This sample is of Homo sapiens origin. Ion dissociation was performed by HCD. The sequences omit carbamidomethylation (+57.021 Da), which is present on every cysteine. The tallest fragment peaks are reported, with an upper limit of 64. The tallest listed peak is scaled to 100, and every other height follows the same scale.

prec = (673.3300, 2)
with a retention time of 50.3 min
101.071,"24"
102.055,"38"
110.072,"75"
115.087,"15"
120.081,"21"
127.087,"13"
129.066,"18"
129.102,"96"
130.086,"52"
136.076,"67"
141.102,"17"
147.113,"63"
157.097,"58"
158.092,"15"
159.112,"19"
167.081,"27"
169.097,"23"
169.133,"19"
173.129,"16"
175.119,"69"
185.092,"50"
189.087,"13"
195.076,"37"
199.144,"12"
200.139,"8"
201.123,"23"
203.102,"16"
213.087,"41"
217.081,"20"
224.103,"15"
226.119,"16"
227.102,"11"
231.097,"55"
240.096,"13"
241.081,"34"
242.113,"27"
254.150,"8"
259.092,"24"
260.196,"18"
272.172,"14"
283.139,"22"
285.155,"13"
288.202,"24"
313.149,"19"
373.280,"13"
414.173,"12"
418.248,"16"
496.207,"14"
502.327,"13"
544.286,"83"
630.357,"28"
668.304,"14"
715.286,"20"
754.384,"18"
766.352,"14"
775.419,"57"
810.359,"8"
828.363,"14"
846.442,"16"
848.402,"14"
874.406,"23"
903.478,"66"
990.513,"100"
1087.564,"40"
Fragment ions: 147.113 y1 +K, 260.196 y2 +I, 373.280 y3 +L, 502.327 y4 +E, 775.419 y7 +GSE, 903.478 y9 +GA, 990.513 y10 +S, 1087.564 y11 +P, 544.286 y11++, 259.092 b2 +EE, 715.286 b8, 129.102 y1-H2O, 130.086 y1-NH3, 241.081 b2-H2O, 102.055 a1, 231.097 a2, 224.103 internal PSG-H2O, 242.113 internal PSG, 313.149 internal PSGA
Match: EEPSGAGSEELIK (confidence 0.99)
Modifications: none | Molecular formula: C56H92N14O24 | Share of listed intensity explained: 45% | Bonds covered: 9 of 12